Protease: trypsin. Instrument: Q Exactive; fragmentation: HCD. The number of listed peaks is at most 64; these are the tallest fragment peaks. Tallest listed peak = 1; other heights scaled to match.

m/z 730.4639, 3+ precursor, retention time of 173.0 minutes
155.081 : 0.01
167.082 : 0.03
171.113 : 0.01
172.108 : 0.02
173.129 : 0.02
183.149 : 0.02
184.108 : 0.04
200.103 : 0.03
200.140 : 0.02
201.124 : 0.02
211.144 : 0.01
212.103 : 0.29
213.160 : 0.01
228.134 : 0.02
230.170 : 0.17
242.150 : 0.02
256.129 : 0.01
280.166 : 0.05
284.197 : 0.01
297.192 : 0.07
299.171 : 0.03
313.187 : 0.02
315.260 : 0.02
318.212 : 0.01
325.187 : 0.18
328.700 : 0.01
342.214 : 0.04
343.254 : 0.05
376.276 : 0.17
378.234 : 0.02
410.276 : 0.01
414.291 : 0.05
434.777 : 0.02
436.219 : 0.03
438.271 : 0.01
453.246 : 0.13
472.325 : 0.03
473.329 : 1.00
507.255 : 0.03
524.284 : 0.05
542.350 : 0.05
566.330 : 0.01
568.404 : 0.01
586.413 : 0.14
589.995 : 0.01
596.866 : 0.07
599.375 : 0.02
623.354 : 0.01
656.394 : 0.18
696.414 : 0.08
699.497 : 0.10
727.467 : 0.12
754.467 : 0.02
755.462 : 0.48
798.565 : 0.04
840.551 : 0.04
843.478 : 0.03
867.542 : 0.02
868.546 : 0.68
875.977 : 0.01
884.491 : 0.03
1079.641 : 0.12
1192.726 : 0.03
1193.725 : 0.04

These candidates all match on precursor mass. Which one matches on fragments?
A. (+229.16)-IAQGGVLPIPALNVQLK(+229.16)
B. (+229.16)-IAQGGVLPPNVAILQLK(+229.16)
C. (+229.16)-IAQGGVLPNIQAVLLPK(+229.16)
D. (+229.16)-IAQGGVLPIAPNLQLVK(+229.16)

Candidate C, (+229.16)-IAQGGVLPNIQAVLLPK(+229.16).

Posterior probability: 0.99
Assignments: {"171.11": "int. AV", "172.11": "int. AQ-CO", "183.15": "int. LP-CO", "184.11": "int. PN-CO", "200.10": "int. AQ", "200.14": "int. NI-CO", "211.14": "int. LP", "212.10": "int. PN", "213.16": "int. VL", "228.13": "int. NI", "230.17": "tag ion", "242.15": "int. IQ", "284.20": "int. AVL", "299.17": "int. QAV", "313.19": "int. IQA", "315.26": "a1", "325.19": "int. LPN", "343.25": "b1", "376.28": "y1", "414.29": "b2", "438.27": "int. LPNI", "453.25": "int. PNIQ", "473.33": "y2", "524.28": "int. PNIQA", "542.35": "b3", "568.40": "y3-H2O", "586.41": "y3", "599.38": "b4", "623.35": "int. PNIQAV", "656.39": "b5", "699.50": "y4", "727.47": "a6", "755.46": "b6", "798.57": "y5", "840.55": "a7", "868.55": "b7", "1079.64": "b9", "1192.73": "b10", "1193.73": "b10 isotope"}